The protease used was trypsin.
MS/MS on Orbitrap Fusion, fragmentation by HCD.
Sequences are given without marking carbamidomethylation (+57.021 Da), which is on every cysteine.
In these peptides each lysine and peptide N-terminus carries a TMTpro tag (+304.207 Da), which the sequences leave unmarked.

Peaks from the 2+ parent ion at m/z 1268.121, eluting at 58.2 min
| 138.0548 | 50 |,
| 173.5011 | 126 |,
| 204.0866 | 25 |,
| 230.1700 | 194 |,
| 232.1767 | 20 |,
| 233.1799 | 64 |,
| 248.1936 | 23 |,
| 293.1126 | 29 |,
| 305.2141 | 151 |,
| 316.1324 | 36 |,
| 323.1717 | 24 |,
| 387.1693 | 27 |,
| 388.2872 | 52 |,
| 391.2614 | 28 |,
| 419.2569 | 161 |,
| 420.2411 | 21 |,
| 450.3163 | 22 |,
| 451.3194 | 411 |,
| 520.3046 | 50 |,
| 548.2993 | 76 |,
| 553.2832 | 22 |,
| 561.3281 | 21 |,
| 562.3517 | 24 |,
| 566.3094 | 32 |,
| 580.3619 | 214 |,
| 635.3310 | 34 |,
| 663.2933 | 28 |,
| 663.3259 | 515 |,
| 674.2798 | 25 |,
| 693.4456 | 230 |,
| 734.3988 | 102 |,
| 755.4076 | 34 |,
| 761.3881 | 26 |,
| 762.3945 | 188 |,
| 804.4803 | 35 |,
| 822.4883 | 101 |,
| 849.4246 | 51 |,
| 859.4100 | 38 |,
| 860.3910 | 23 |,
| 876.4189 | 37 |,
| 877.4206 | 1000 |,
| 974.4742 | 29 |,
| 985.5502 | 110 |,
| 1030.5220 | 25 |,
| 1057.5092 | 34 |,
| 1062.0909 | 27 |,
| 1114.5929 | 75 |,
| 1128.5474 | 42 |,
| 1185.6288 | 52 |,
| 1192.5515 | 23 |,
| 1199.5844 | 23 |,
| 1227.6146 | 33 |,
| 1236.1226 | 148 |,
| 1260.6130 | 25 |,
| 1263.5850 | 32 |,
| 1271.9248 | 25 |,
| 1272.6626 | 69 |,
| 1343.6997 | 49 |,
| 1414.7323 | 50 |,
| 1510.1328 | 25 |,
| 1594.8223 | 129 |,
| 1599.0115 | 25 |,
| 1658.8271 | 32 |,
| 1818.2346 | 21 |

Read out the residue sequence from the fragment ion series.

The precursor has m/z 1268.121 and charge 2+, which gives a neutral mass of 2534.227 Da.

Take water plus a proton (19.018) as the start and read the y series from the C-terminus:
y1 451.3194: +432.3016 = K(+304.21)
y2 580.3619: +129.0425 = E
y3 693.4456: +113.0837 = L/I
y4 822.4883: +129.0427 = E
y5 985.5502: +163.0619 = Y
y6 1114.5929: +129.0427 = E
y7 1185.6288: +71.0359 = A
y8 1272.6626: +87.0338 = S
y9 1343.6997: +71.0371 = A
y10 1414.7323: +71.0326 = A
y12 1658.8271: +244.0948 = perhaps M(+15.99) + P (order unknown)
How far from the last y ion to MH+? 876.41 = an unread stretch

b series | from N-terminus | start H+ (1.007):
b1 419.2569: +418.2496 = N with the terminal +304.21
b2 548.2993: +129.0424 = E
b3 663.3259: +115.0266 = D
b4 762.3945: +99.0686 = V
b5 877.4206: +115.0261 = D
b6 974.4742: +97.0536 = P
b8 1192.5515: +218.0773 = perhaps A + M(+15.99), or M + S (order unknown)
b9 1263.5850: +71.0335 = A

Across the two ladders, b 974.4742 to the complement of y 1414.7323: 147.04 = M(+15.99)

The spectrum is assigned to NEDVDPM(ox)AASAEYELEK, calculated mass 2534.234 Da. Telling L from I takes more than these masses.

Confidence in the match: firm
Matched peaks:
int. EY 293.1126
tag ion 305.2141
int. PM(ox)A 316.1324
int. PM(ox)AA 387.1693
a1 391.2614
b1 419.2569
y1 451.3194
a2 520.3046
b2 548.2993
y2-H2O 562.3517
y2 580.3619
a3 635.3310
b3 663.3259
y3 693.4456
a4 734.3988
b4 762.3945
y4-H2O 804.4803
y4 822.4883
a5 849.4246
b5-H2O 859.4100
b5-NH3 860.3910
b5 877.4206
b6 974.4742
y5 985.5502
b7-CH4SO 1057.5092
y6 1114.5929
b8-CH4SO 1128.5474
y7 1185.6288
b8 1192.5515
b9-CH4SO 1199.5844
precursor-CH4SO++ 1236.1226
b9 1263.5850
y8 1272.6626
y9 1343.6997
y10 1414.7323
y12-CH4SO 1594.8223
y12 1658.8271